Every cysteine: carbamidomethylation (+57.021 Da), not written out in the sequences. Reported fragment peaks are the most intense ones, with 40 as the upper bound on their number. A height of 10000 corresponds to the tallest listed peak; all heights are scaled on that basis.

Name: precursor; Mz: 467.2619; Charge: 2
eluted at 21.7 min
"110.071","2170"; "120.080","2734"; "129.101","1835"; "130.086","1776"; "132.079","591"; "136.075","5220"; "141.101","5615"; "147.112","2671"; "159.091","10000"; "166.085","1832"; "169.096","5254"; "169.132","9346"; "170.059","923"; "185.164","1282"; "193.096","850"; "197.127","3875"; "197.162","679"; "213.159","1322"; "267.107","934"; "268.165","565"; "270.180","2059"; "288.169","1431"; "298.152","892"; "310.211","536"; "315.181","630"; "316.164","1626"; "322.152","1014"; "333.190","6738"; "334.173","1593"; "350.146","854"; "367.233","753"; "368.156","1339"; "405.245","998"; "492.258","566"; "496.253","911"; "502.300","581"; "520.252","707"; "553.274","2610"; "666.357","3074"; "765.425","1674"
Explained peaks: 147.11 [y1 +K], 333.19 [y2 +W], 496.25 [y3 +Y], 553.27 [y4 +G], 666.36 [y5 +L], 765.43 [y6 +V], 169.10 [b2 +AP], 268.17 [b3 +V], 129.10 [y1-H2O], 130.09 [y1-NH3], 315.18 [y2-H2O], 316.16 [y2-NH3], 141.10 [a2], 169.13 [int PV-CO], 185.16 [int VL-CO], 197.13 [int PV], 213.16 [int VL], 270.18 [int VLG], 310.21 [int PVL], 322.15 [int YW-CO], 334.17 [int LGY], 350.15 [int YW], 367.23 [int PVLG], 520.25 [int LGYW], 136.08 [imm Y], 159.09 [imm W]
Candidate: APVLGYWK
Confidence in the match: almost certain
Precursor mass error: -2.9 ppm; Explained intensity: 82%; Measured neutral mass: 932.509 Da

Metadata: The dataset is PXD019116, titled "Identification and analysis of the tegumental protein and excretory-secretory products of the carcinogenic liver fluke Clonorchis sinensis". The study covers Rattus norvegicus and Clonorchis sinensis. Proteome characterisation of adult Clonorchis sinensis liver flukes, a carcinogenic parasite, to find excretory-secretory products, tegument proteins and outer surface proteins. Three fractions were each analysed once: 6-h culture supernatant, sequentially extracted tegument, and surface-biotinylated proteins purified by streptavidin. The sample: time: adult stage. The enzyme used for digestion was trypsin. MS used: LTQ Orbitrap Elite.